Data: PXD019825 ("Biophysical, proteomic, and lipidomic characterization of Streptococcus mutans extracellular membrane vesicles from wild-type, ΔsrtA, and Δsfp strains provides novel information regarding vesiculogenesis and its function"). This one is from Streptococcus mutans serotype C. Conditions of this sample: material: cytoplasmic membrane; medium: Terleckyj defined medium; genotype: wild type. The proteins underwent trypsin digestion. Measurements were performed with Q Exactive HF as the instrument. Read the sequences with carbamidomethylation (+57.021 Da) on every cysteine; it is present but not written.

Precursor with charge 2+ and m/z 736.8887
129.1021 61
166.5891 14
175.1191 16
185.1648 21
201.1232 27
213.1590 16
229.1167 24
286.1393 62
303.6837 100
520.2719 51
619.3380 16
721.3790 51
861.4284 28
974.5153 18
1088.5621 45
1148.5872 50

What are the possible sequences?
DLGVNLNQVSGTGAK, probability 99%

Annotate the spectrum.
286.1393: b3
129.1021: y1-18
520.2719: y6
1088.5621: y11
861.4284: y9
201.1232: a2
229.1167: b2
974.5153: y10
619.3380: y7

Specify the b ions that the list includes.
b2 and b3.

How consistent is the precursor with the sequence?
Error in ppm: -0.2 (calculated m/z 736.8888).